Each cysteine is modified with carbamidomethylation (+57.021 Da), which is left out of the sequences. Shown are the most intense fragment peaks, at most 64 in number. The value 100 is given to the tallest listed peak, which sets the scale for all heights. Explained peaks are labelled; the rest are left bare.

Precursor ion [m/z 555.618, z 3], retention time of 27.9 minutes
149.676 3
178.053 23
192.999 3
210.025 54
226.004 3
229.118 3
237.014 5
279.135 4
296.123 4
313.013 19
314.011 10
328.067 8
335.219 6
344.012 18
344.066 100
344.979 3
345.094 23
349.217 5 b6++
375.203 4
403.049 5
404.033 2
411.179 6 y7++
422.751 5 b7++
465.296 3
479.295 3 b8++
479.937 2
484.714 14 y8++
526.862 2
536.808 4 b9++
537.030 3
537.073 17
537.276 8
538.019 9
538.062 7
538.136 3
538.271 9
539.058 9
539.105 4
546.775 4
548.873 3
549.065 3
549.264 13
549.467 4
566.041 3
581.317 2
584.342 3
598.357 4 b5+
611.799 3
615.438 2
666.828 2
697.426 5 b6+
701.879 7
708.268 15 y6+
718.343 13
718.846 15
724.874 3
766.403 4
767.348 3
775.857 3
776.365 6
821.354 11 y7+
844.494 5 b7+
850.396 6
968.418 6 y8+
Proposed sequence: IKDQIVFIDDDSEK
Estimated probability: 0.90
PTMs: none
Chemical formula: C73H117N17O27
Matched intensity: 15%
Backbone bonds with an ion: 5 of 13
Neutral mass: 1663.832 Da
Order not shown by the fragments: I1-I5, D10-K14

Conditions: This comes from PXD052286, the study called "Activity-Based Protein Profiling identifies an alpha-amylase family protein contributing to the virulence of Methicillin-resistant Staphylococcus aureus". Material from Staphylococcus aureus was analysed. Sample conditions: strain: USA300 JE2; material: cells; medium: tryptic soy agar with 100 mM MgCl2; time: 24 h growth; extract: streptavidin enrichment of probe-labelled proteins. The protein sample was treated with trypsin for digestion. Instrument and fragmentation method: LTQ Orbitrap, CID.